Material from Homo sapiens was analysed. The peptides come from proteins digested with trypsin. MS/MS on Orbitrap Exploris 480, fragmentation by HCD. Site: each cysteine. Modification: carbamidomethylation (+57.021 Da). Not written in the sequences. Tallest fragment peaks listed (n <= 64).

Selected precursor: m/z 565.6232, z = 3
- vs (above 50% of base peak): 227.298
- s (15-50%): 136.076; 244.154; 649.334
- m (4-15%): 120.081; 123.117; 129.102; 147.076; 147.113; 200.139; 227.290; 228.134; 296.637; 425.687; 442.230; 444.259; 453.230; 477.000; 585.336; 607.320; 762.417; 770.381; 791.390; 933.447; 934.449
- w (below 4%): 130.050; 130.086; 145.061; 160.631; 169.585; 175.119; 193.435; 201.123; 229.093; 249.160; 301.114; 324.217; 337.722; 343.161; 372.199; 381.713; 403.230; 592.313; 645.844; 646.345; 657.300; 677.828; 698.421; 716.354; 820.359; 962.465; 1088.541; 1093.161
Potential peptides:
1. INIHEYYLGNM[Oxidation]LAK (very strong)
Mods: oxidation on M11; Chemical formula: C77H119N19O22S; Monoisotopic mass: 1693.8498 Da; Precursor error: -1.2 ppm; Matched intensity: 36%; Backbone bonds with an ion: 9 of 13; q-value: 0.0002; Protein: Endoplasmic reticulum lectin 1 (ERLEC1, Q96DZ1); Protein's organism: Homo sapiens; Observed mass: 1693.848 Da
Peak annotations: y1-H2O (129.102), y1-NH3 (130.086), immonium Y (136.076), y1 (147.113), a2 (200.139), y2-NH3 (201.123), b2 (228.134), y7++ (381.713), y6-CH4SO (585.336), y5 (592.313), b5 (607.320), y6 (649.334), y11++ (677.828), y7-CH4SO (698.421), y7 (762.417), b6 (770.381), y13++ (791.390), b7 (933.447), y9 (1088.541)